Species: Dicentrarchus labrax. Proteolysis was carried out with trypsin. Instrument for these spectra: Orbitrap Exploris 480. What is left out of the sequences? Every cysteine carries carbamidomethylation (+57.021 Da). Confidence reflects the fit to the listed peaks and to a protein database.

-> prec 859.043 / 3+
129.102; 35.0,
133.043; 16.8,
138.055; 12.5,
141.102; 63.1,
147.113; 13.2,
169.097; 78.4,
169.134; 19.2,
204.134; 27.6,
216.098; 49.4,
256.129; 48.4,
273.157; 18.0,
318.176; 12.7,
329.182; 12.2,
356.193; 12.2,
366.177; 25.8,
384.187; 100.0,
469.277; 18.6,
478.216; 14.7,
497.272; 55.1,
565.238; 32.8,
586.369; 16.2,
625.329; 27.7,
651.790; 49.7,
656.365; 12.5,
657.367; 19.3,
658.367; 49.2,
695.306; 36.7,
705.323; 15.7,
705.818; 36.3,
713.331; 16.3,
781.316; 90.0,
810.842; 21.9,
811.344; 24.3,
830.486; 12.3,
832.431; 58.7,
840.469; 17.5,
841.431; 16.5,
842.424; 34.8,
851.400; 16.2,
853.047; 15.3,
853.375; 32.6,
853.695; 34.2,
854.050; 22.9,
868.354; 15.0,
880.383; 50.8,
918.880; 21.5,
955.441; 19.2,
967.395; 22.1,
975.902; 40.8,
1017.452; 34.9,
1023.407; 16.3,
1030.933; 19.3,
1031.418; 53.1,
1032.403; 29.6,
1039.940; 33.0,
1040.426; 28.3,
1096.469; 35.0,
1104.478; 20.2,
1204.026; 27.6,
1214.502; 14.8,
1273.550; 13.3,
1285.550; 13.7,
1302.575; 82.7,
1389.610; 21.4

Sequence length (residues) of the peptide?
It contains 24 residues.

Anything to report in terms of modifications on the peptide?
No modifications to list.

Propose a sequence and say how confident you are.
PASQIQNTDCASPTSHVSESCNGK
Match confidence: 99%

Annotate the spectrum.
| m/z | ion |
|---|---|
| 129.102 | y1-18 |
| 133.043 | immonium C(cam) |
| 141.102 | a2 |
| 147.113 | y1 |
| 169.097 | b2 |
| 204.134 | y2 |
| 216.098 | internal-SQ |
| 256.129 | b3 |
| 318.176 | y3 |
| 329.182 | internal-SQI |
| 356.193 | a4 |
| 366.177 | b4-18 |
| 384.187 | b4 |
| 469.277 | a5 |
| 497.272 | b5 |
| 565.238 | y5 |
| 625.329 | b6 |
| 651.790 | y12^2+ |
| 695.306 | y13^2+ |
| 781.316 | y7 |
| 810.842 | y15^2+ |
| 811.344 | y15^2+ isotope |
| 853.047 | parent-18^3+ |
| 853.375 | parent-17^3+ |
| 868.354 | y16^2+ |
| 880.383 | y8 |
| 918.880 | y17^2+ |
| 955.441 | b9 |
| 967.395 | y18-17^2+ |
| 975.902 | y18^2+ |
| 1017.452 | y9 |
| 1030.933 | y19-18^2+ |
| 1031.418 | y19-17^2+ |
| 1039.940 | y19^2+ |
| 1096.469 | y20^2+ |
| 1104.478 | y10 |
| 1204.026 | y22^2+ |
| 1273.550 | b12 |
| 1285.550 | y12-17 |
| 1302.575 | y12 |
| 1389.610 | y13 |

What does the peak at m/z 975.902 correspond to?
It is y18^2+ at m/z 975.902: the last 18 residues (NTDCASPTSHVSESCNGK), charge 2+.

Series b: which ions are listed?
b2, b3, b4, b5, b6, b9 and b12.

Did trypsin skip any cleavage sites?
None were missed.